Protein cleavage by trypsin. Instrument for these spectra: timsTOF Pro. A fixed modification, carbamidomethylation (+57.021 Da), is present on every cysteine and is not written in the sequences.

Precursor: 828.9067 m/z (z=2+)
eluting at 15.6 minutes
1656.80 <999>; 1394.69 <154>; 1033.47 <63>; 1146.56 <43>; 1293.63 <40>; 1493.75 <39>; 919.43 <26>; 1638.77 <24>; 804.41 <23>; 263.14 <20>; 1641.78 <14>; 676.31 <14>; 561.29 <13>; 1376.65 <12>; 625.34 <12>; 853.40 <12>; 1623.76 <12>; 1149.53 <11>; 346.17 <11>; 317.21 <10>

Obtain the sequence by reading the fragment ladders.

The precursor at m/z 828.9067 with charge 2+ has a neutral mass of 1655.799 Da.

y ladder, starting at 19.018 for water plus a proton, read from the C-terminus:
y(n) 317.21: +298.19 = an unresolved gap
y(n) 561.29: +244.08 = a mass that would fit D + E, or M(+15.99) + P
y(n) 676.31: +115.02 = D
y(n) 804.41: +128.10 = K
y(n) 919.43: +115.02 = D
y(n) 1033.47: +114.04 = N
y(n) 1146.56: +113.09 = L/I
y(n) 1293.63: +147.07 = F
y(n) 1394.69: +101.06 = T
y(n) 1493.75: +99.06 = V
The last y ion falls 163.06 short of MH+, which corresponds to Y

b-ion ladder, read starting at the N-terminus, from a single proton (1.007):
b2 263.14: +262.13 = a mass that would fit V + Y
b(n) 853.40: +590.26 = an unresolved gap

Combined: YVTFLNDKD[244.08][298.19]. These steps give only the mass of each gap. Read L as L or I.

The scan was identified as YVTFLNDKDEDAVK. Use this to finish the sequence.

The gap of 244.08 is ED, calculated 244.070.
The gap of 298.19 is AVK, calculated 298.200.
The whole peptide comes to 1655.804 Da, against 1655.799 measured.

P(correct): 99%
Peak labels: 317.21 is y3 +AVK; 561.29 is y5 +ED; 676.31 is y6 +D; 804.41 is y7 +K; 919.43 is y8 +D; 1033.47 is y9 +N; 1146.56 is y10 +L; 1293.63 is y11 +F; 1394.69 is y12 +T; 1493.75 is y13 +V; 263.14 is b2 +YV; 853.40 is b7; 1376.65 is y12-H2O; 346.17 is b3-H2O; 1656.80 is precursor